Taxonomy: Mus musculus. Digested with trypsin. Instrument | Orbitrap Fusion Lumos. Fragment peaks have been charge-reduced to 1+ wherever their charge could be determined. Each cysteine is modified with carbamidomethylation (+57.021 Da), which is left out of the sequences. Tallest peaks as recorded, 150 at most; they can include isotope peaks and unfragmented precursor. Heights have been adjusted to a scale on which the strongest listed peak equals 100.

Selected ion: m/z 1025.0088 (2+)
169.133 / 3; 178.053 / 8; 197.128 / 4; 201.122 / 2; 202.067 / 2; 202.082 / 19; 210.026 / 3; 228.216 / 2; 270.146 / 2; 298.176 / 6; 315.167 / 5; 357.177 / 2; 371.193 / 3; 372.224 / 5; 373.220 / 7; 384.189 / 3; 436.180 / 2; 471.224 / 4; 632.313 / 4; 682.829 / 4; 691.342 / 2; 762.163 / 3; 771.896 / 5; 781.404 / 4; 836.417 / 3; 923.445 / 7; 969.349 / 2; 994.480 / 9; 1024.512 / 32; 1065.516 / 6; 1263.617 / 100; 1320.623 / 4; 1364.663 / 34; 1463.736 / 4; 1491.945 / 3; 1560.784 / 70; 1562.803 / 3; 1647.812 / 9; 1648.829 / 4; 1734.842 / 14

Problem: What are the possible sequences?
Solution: SNISSPVTPTAASSSSTTPTR - 0.99

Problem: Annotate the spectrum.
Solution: 373.220 y3, 836.417 y8, 923.445 y9, 994.480 y10, 1065.516 y11, 1263.617 y13, 632.313 y13 2+, 1364.663 y14, 682.829 y14 2+, 1463.736 y15, 1560.784 y16, 1647.812 y17, 1734.842 y18, 202.082 b2, 315.167 b3, 771.896 y16-H2O 2+, 384.189 b4-H2O, 471.224 b5-H2O, 169.133 internal-PV-CO, 197.128 internal-PV, 201.122 internal-IS, 270.146 internal-PTA, 298.176 internal-PVT, 371.193 internal-SSPV, 1648.829 y17 13C

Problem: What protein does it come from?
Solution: TP53-binding protein 1 (Tp53bp1, P70399), residues 1628 to 1648; it is shared, with other genes numbering 1.